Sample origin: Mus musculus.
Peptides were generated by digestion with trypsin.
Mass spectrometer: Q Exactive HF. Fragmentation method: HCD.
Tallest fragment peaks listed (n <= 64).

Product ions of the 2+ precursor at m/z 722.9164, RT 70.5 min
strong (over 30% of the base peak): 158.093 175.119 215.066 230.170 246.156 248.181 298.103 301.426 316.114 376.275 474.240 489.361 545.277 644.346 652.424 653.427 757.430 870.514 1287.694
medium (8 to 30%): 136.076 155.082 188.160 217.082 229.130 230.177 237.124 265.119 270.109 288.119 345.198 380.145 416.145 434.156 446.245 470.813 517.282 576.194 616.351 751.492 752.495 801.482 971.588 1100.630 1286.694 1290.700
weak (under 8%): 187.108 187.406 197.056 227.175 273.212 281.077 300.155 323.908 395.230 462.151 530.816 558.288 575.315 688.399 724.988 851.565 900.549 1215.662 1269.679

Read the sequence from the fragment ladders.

Precursor m/z 722.9164, charge 2+, neutral mass 1443.818 Da.

y series (read from the C-terminus; start 19.018, water plus a proton):
y1 175.119: +156.101 = R
y2 246.156: +71.037 = A
y? 575.315: +329.159 = a gap that this step does not resolve
y? 688.399: +113.084 = L/I
y? 801.482: +113.083 = L/I
y? 900.549: +99.067 = V
y? 971.588: +71.039 = A
y? 1100.630: +129.042 = E
MH+ - last y ion: 344.20 = D with the terminal +229.16

b series, read from the N-terminus, beginning at a proton (1.007):
b1 345.198: +344.191 = D with the terminal +229.16
b2 474.240: +129.042 = E
b3 545.277: +71.037 = A
b4 644.346: +99.069 = V
b5 757.430: +113.084 = L/I
b6 870.514: +113.084 = L/I

Reading, N- to C-terminus: [TMT6plex]-DEAVLL(329.159 Da)AR (unresolved stretches are given as masses). I and L are not distinguished.

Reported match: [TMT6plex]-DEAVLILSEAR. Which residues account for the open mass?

329.159: LSE, 329.159 by calculation
Whole peptide: calculated 1443.814 Da, measured 1443.818.

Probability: 0.99
Ion assignments: 158.093 y(1)-17, 175.119 y(1), 217.082 int SE, 227.175 int LI, 229.130 y(2)-17, 230.170 tag ion, 246.156 y(2), 270.109 int SEA-18, 288.119 int SEA, 300.155 int EAV, 345.198 b(1), 446.245 a(2), 474.240 b(2), 517.282 a(3), 545.277 b(3), 558.288 y(5)-17, 575.315 y(5), 616.351 a(4), 644.346 b(4), 688.399 y(6), 757.430 b(5), 801.482 y(7), 870.514 b(6), 900.549 y(8), 971.588 y(9), 1100.630 y(10)